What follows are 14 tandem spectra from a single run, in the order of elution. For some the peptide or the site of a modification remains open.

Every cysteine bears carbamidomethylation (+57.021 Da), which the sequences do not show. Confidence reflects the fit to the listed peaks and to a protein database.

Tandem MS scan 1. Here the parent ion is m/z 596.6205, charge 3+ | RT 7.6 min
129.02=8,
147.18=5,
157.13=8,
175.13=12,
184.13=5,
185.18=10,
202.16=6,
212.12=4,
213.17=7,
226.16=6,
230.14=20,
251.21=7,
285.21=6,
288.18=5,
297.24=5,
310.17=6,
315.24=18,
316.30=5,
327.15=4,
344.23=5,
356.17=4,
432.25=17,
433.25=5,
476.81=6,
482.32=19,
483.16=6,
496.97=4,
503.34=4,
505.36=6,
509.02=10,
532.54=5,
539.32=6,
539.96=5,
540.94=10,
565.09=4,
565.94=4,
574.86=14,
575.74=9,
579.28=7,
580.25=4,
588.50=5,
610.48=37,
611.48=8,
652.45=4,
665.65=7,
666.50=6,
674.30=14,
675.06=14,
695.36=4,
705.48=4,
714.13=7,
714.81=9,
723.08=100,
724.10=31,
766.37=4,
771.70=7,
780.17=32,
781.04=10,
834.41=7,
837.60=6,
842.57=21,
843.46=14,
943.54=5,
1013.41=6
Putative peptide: NDNPQAASRPW(+3.99)DKER
ID confidence: 85%
Chemical formula: C73H114N26O27 | Intensity explained: 48% | Precursor neutral mass: 1786.840 Da | Residues the ladder does not order: S8-R9, P10-D12, K13-E14
Identified fragments:
y1 175.13
y3 432.25
y6 834.41
y8^2+ 539.32
y9^2+ 574.86
y10^2+ 610.48
y11^2+ 674.30
y12^2+ 723.08
y12^3+ 482.32
y13^2+ 780.17
y14^2+ 837.60
b2 230.14
b3 344.23
b7^2+ 356.17
y1-H2O 157.13
b2-H2O 212.12
b3-NH3 327.15
a2 202.16
y3 isotope 433.25

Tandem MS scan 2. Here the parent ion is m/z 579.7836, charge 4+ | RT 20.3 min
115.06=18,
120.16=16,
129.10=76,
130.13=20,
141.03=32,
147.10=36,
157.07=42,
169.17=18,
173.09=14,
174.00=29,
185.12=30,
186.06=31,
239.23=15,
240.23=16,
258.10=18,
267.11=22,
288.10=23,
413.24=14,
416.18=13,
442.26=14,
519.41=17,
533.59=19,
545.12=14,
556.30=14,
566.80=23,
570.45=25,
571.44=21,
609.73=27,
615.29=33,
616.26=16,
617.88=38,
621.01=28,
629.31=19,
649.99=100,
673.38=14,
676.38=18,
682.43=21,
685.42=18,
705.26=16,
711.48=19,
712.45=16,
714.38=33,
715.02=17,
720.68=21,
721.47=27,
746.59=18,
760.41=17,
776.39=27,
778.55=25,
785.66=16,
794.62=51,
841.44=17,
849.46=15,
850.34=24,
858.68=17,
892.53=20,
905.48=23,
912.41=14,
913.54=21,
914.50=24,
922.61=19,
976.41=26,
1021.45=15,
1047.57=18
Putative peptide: ANPW(+3.99)QQFAETHNKGDRVEGK
ID confidence: 85%
Chemical formula: C99H150N32O33 | Intensity explained: 25% | Precursor neutral mass: 2315.105 Da | Residues the ladder does not order: A1-N2, P3-W4, F7-E9, H11-N12, G14-G19
Identified fragments:
y1 147.10
y7 760.41
y10^2+ 570.45
y11^2+ 621.01
y14^2+ 794.62
y15^2+ 858.68
y16^2+ 922.61
y16^3+ 615.29
b2 186.06
b12^2+ 715.02
y1-H2O 129.10
y12^2+ or y6-H2O 685.42
Imm-F 120.16

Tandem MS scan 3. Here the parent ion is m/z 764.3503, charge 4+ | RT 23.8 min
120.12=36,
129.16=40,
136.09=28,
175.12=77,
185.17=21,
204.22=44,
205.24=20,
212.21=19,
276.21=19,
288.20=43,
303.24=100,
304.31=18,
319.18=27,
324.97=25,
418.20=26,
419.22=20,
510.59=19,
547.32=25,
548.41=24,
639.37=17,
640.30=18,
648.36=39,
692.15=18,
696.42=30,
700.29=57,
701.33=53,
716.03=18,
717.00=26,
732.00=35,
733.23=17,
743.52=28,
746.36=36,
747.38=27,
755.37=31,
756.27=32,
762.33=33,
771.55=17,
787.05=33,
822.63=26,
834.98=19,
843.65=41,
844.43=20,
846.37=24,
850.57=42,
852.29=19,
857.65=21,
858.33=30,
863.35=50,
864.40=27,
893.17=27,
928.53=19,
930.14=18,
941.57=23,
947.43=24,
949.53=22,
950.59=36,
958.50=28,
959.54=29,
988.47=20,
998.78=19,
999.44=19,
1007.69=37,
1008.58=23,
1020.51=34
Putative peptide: TN(+0.98)GPLNEQLHERHDASDFETNTEDKR
ID confidence: 80%
Alternative assignments: TNGPLN(+0.98)EQLHERHDASDFETNTEDKR (prob. 5%)
Same sequence; the site is what is uncertain.
Precursor neutral mass: 3053.372 Da
Identified fragments, taking the likeliest candidate:
y1 175.12
y2 303.24
y3 418.20
y4 547.32
y5 648.36
y6 762.33
y7 863.35
b15^2+ 857.65
b17^2+ 958.50
y7-NH3 846.37
b17-H2O^2+ 949.53
b13-H2O^2+ or y13-H2O^2+ 755.37
Imm-F 120.12
y7 isotope 864.40

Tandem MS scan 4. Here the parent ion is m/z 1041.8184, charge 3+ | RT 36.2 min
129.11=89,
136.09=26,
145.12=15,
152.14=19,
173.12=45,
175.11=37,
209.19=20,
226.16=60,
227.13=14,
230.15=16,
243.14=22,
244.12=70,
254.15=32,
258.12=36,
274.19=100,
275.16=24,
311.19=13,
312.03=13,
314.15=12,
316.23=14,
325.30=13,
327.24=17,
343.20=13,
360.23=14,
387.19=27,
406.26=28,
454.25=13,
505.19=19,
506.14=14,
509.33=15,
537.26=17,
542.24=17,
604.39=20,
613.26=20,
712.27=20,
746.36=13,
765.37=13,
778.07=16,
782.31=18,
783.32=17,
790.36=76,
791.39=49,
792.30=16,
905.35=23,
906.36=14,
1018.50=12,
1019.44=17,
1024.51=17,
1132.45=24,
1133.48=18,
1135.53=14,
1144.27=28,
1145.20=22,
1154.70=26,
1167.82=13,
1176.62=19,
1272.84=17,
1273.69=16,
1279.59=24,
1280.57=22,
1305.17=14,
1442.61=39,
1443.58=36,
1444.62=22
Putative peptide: ATVDKPCPVNM(+15.99)TNHVYFN(+0.98)LDGEQSDVR
ID confidence: 40%
Alternative assignments: ATVDKPCPVNM(+15.99)TNHVYFNLDGEQSDVR as its M+1 isotope (prob. 40%)
Precursor neutral mass: 3122.433 Da
Identified fragments, taking the likeliest candidate:
y1 175.11
y2 274.19
y5 604.39
y7 790.36
y8 905.35
y9 1018.50
y10 1133.48
y11 1280.57
y12 1443.58
y20^2+ 1176.62
y22^2+ 1305.17
b2 173.12
b4 387.19
b5^2+ 258.12
b10^2+ 542.24
b3-H2O 254.15
b14-H2O^2+ 782.31
a2 145.12
a3 244.12
b20^2+ or y20-H2O^2+ 1167.82
Imm-Y 136.09
y8 isotope 906.36

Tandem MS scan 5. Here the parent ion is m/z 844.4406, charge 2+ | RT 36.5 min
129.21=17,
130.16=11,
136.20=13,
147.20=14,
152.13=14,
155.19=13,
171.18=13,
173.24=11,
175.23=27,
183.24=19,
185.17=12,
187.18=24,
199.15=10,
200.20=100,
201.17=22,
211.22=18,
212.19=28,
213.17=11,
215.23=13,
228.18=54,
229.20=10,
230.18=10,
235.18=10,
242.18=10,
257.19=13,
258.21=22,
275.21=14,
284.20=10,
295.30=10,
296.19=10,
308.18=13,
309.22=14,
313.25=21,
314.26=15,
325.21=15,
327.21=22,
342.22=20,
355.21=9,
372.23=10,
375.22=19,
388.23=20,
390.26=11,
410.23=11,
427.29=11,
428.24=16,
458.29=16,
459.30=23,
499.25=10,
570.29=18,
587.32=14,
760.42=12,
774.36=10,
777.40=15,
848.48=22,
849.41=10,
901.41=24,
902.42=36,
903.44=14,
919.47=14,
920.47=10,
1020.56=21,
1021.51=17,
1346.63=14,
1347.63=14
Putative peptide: NINPTQTAAW(+3.99)QALQK
ID confidence: 90%
Chemical formula: C73H118N22O24 | Intensity explained: 46% | Precursor neutral mass: 1686.867 Da | Residues the ladder does not order: N1-I2, P4-Q6
Identified fragments:
y1 147.20
y2 275.21
y3 388.23
y4 459.30
y5 587.32
y6 777.40
y7 848.48
y8 919.47
y9 1020.56
y12 1346.63
b2 228.18
b3 342.22
y2-H2O 257.19
y6-NH3 760.42
y8-NH3 902.42
b2-NH3 211.22
b3-NH3 325.21
a2 200.20
y7 isotope 849.41
y8-NH3 isotope 903.44
y8 isotope 920.47
y9 isotope 1021.51
y12 isotope 1347.63

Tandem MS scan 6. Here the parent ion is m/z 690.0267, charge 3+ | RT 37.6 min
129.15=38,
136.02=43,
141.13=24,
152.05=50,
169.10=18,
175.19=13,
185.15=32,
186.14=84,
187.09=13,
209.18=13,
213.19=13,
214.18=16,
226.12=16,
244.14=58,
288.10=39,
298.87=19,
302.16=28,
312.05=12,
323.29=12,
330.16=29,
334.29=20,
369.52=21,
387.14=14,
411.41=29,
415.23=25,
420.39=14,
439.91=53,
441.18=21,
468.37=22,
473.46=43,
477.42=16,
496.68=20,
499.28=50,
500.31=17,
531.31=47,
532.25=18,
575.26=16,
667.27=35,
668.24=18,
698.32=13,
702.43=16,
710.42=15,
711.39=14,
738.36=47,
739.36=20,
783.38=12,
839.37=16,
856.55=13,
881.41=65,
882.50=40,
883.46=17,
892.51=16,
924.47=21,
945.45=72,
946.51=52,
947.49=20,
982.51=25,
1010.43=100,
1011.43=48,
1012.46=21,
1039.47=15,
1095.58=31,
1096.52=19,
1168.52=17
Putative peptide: RAEAAPAATGGGIPGM(+15.99)LPW(+3.99)PK
ID confidence: 85%
Chemical formula: C91H146N26O27S | Intensity explained: 49% | Precursor neutral mass: 2067.058 Da | Residues the ladder does not order: R1-E3, P14-L17, P18-W19, P20-K21
Identified fragments:
y2 244.14
y4 531.31
y8 945.45
y8^2+ 473.46
y18^2+ 856.55
b5 499.28
b6^2+ 298.87
b7 667.27
b7^2+ 334.29
b8 738.36
b9 839.37
b9^2+ 420.39
b11^2+ 477.42
b12 1010.43
y2-H2O 226.12
b10-H2O^2+ 439.91
b11-H2O^2+ 468.37
b12-H2O^2+ 496.68
a8 710.42
a1 or y1-H2O 129.15
b5 isotope 500.31
y4 isotope 532.25
b7 isotope 668.24
b8 isotope 739.36
y8 isotope 946.51
b12 isotope 1011.43

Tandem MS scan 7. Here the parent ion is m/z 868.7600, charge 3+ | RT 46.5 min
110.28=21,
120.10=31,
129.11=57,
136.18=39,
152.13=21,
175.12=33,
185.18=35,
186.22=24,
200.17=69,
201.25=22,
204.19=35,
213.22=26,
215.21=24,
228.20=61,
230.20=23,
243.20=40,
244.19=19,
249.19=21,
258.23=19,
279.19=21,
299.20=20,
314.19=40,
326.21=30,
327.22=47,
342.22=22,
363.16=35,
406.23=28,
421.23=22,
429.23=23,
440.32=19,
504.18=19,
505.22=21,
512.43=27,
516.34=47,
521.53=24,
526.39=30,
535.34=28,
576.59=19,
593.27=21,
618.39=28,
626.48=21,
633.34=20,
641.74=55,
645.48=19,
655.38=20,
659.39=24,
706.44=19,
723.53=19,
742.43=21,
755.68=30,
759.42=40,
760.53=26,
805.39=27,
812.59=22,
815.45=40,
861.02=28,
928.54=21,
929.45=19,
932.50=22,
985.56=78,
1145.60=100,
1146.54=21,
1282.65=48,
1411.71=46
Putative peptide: RPNLFNW(+3.99)HM(+15.99)TQPDESILVSDGK
ID confidence: 40%
Precursor neutral mass: 2603.258 Da
Identified fragments:
y2 204.19
y4 406.23
y5 505.22
y6 618.39
b6 742.43
b7 932.50
b8^2+ 535.34
b10^2+ 659.39
b11^2+ 723.53
b15-H2O^2+ 928.54
a1 or y1-H2O 129.11
Imm-H 110.28
Imm-F 120.10

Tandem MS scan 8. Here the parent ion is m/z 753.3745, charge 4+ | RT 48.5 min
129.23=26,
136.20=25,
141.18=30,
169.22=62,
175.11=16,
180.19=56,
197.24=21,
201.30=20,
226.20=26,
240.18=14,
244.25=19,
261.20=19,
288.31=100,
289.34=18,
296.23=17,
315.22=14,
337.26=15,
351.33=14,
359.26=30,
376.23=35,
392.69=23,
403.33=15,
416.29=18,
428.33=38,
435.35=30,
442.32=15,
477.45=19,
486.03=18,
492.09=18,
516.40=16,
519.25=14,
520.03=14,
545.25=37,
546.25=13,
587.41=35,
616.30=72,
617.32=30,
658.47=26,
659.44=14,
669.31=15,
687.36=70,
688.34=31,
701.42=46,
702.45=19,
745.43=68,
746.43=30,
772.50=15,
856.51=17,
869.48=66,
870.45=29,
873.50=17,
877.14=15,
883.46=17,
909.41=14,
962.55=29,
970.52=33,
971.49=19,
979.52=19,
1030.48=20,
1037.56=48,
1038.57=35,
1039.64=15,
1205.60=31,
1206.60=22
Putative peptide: LM(+15.99)DLSINKNW(+31.99)IDKEEYPQSAAIDLR
ID confidence: 55%
Precursor neutral mass: 3009.469 Da
Identified fragments:
y1 175.11
y2 288.31
y3 403.33
y4 516.40
y5 587.41
y6 658.47
y7 745.43
y8 873.50
y9 970.52
y9^2+ 486.03
b2 261.20
b3 376.23
y8-NH3 856.51
Imm-Y 136.20
y6 isotope 659.44
y9 isotope 971.49

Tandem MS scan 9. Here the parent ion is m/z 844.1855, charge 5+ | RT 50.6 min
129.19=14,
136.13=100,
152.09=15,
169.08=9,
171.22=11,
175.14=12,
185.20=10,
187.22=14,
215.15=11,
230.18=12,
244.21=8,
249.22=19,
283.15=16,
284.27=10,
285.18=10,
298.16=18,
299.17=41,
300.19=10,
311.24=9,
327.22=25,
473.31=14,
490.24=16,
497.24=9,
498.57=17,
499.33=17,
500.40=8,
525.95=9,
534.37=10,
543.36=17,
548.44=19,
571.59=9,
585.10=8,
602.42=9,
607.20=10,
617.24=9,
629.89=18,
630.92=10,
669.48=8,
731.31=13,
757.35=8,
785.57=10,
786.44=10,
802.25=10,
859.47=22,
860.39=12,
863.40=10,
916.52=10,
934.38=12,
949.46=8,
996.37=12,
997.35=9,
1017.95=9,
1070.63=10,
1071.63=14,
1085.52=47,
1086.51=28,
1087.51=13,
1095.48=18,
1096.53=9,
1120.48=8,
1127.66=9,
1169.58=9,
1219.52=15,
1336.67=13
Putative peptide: M(+15.99)YGEKQENVYYYITTLNENYHM(+31.99)PAMPEGAEEGIRK
ID confidence: 25%
Alternative assignments: M(+15.99)YGEKQENVYYYITTLNENYHMPAM(+31.99)PEGAEEGIRK (prob. 10%)
Same sequence; the site is what is uncertain.
Precursor neutral mass: 4215.891 Da
Identified fragments, taking the likeliest candidate:
y2^2+ 152.09
y4 473.31
y5 602.42
y6 731.31
y8 859.47
y10 1085.52
y10^2+ 543.36
b2 311.24
b4 497.24
b8 996.37
b9 1095.48
b9^2+ 548.44
b10^2+ 629.89
b5-H2O 607.20
a2 283.15
Imm-Y 136.13
y8 isotope 860.39
b8 isotope 997.35
y10 isotope 1086.51
b9 isotope 1096.53

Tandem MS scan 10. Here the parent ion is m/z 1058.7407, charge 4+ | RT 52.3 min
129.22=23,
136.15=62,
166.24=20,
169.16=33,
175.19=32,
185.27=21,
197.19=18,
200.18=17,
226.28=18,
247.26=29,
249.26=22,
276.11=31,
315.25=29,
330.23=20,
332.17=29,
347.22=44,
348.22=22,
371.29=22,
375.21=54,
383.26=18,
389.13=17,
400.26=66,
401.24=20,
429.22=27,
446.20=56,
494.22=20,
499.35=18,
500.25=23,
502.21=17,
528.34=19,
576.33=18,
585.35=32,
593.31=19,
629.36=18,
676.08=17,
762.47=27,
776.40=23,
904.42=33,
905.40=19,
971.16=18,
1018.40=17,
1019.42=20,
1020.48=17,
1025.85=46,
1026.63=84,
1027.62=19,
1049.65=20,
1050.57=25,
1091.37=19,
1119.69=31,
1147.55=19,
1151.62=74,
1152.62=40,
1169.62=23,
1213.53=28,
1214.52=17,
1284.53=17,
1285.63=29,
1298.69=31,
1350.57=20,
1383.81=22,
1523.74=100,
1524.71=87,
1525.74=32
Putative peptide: VSYIKLDAATM(+15.99)Q(+0.98)QPVSDADIQSYYDQHQDQFTQPQR
ID confidence: 20%
Alternative assignments: VSYIKLDAATM(+15.99)Q(+0.98)QPVSDADLQSYYDQHQDQFTQPQR (prob. 20%); VSYIKLDAATM(+15.99)QQ(+0.98)PVSDADIQSYYDQHQDQFTQPQR (prob. 20%); VSYIKLDAATM(+15.99)QQPVSDADIQSYYDQHQDQFTQPQR as its M+1 isotope (prob. 15%)
Precursor neutral mass: 4230.934 Da
Identified fragments, taking the likeliest candidate:
y1 175.19
y3 400.26
y4 528.34
y5 629.36
y5^2+ 315.25
y6 776.40
y7 904.42
y8 1019.42
y9 1147.55
y10 1284.53
y15^2+ 971.16
y21^2+ 1285.63
y23^2+ 1383.81
b8^2+ 446.20
b19^2+ 1025.85
y3-NH3 383.26
b2-H2O 169.16
b3-H2O 332.17
y27^3+ or y17^2+ 1091.37
Imm-Y 136.15
y3 isotope 401.24
y7 isotope 905.40

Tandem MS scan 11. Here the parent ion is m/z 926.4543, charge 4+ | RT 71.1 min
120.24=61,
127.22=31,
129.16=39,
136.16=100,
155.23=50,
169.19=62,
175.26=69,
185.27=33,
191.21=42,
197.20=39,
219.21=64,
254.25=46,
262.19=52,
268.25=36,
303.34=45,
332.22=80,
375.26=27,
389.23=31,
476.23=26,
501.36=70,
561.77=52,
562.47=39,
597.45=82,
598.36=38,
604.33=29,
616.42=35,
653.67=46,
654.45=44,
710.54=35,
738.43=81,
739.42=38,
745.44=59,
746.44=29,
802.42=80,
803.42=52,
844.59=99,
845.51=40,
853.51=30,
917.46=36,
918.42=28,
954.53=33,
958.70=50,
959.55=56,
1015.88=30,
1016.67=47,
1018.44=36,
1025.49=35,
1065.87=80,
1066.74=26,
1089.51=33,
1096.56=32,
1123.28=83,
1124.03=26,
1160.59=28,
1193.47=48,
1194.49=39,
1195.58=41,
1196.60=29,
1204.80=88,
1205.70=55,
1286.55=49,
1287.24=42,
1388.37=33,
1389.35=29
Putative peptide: M(+15.99)AIGPVIDN(+0.98)GFYYDVDLDRTLTQEDVEALEKR
ID confidence: 45%
Alternative assignments: M(+15.99)AIGPVIDNGFYYDVDLDRTLTQEDVEALEKR as its M+1 isotope (prob. 45%)
Precursor neutral mass: 3701.788 Da
Identified fragments, taking the likeliest candidate:
y1 175.26
y2 303.34
y5 616.42
y6 745.44
y7 844.59
y8 959.55
y16^2+ 958.70
y18^2+ 1065.87
y19^2+ 1123.28
y20^2+ 1204.80
y21^2+ 1286.55
y23^2+ 1388.37
b2 219.21
b3 332.22
b4 389.23
a2 191.21
Imm-F 120.24
Imm-Y 136.16
y6 isotope 746.44
y7 isotope 845.51

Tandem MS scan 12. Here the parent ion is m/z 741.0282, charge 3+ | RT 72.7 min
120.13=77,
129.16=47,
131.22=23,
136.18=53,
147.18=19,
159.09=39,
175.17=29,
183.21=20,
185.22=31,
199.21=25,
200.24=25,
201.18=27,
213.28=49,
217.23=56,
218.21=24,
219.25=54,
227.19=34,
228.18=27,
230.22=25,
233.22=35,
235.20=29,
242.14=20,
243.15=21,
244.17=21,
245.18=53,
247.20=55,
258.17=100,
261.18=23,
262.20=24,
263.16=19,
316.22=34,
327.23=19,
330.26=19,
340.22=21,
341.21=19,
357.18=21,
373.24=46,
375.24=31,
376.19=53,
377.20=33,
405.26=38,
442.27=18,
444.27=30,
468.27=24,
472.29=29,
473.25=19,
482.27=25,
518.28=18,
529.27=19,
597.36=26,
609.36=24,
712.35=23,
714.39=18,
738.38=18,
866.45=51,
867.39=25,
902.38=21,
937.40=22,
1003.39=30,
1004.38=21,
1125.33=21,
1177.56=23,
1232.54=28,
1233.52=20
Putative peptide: SAVFIPFAGVTQTW(+3.99)DDYTAK
ID confidence: 90%
Chemical formula: C103H149N23O32 | Intensity explained: 34% | Precursor neutral mass: 2220.063 Da | Residues the ladder does not order: S1-A2, P6-V10, T11-Q12, Y17-A19
Identified fragments:
y1 147.18
y4 482.27
y5 597.36
y6 712.35
y7 902.38
y8 1003.39
y10 1232.54
b2 159.09
b3 258.17
b4 405.26
b5 518.28
y1-H2O 129.16
y2-NH3 201.18
a2 131.22
a3 230.22
Imm-F 120.13
Imm-Y 136.18
y8 isotope 1004.38
y10 isotope 1233.52

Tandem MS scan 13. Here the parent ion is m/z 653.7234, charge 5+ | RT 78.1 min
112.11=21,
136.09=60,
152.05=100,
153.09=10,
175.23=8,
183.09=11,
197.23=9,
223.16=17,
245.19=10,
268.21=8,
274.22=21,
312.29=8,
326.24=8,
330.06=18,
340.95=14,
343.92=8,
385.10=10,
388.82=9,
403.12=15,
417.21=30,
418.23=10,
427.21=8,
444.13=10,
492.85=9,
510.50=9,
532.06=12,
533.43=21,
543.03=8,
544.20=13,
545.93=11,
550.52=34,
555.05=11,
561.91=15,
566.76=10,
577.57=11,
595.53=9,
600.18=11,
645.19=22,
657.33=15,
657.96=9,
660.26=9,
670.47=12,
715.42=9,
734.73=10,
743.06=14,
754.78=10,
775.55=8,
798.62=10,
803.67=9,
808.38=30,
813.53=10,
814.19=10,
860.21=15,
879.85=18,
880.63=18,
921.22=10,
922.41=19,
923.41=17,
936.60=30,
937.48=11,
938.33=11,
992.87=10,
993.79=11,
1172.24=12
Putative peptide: RFPLHEM(+15.99)RDDVAFQIINDELYLDGNAR as its M+1 isotope
ID confidence: 80%
Alternative assignments: RFPLHEM(+15.99)RDDVAFQIIN(+0.98)DELYLDGNAR (prob. 5%)
Precursor neutral mass: 3263.581 Da (M+1 peak)
Identified fragments, taking the likeliest candidate:
y1 175.23
y4 417.21
y5 532.06
y6 645.19
y7 808.38
b5^2+ 326.24
b10^2+ 657.33
b14^2+ 879.85
b15^2+ 936.60
b16^2+ 992.87
b19^2+ 1172.24
Imm-Y 136.09
y4 isotope 418.23

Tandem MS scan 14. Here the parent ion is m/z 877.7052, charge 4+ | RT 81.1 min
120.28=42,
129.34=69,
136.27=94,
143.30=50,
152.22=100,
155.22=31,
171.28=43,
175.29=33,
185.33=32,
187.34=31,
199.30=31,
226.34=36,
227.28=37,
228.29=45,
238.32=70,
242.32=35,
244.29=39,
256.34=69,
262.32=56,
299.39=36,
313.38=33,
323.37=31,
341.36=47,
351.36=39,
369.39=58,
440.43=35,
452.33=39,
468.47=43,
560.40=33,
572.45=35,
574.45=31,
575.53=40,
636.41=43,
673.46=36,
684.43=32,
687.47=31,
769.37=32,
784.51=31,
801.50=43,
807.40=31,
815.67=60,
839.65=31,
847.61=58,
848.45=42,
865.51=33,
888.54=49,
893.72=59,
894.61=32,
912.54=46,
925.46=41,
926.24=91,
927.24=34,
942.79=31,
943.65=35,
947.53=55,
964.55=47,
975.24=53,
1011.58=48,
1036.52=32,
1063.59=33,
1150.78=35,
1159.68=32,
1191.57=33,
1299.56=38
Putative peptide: AVGW(+3.99)AALQYVQPGTIVGVGTGSTAAHFIDALGTM(+15.99)K
ID confidence: 35%
Precursor neutral mass: 3506.792 Da
Identified fragments:
y4 452.33
y6 636.41
y9 1011.58
y17^2+ 847.61
y19^2+ 925.46
y20^2+ 975.24
b3 228.29
b6 560.40
b7 673.46
b8 801.50
b9 964.55
b10 1063.59
Imm-F 120.28
Imm-Y 136.27

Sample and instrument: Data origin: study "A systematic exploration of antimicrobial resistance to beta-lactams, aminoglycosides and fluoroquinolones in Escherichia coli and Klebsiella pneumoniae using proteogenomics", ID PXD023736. Sample origin: Escherichia coli. Clinical Escherichia coli and Klebsiella pneumoniae isolates were profiled by whole genome sequencing, broth microdilution susceptibility testing and shotgun proteomics to see which antimicrobial resistance proteins can be detected by LC-MS/MS and explain resistance to beta-lactams, aminoglycosides and fluoroquinolones. Protein abundances, including porins, were compared between resistant and susceptible isolates. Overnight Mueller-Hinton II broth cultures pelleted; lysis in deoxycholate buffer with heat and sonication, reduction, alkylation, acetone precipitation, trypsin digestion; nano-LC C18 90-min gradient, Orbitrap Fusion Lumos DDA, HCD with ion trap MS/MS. The sample: material: cell pellet; medium: Mueller-Hinton II broth; time: overnight culture. Protease used: trypsin. Spectra were acquired by HCD fragmentation; the instrument was Orbitrap Fusion Lumos. Fragment masses are of low resolution, good to about 0.5 m/z.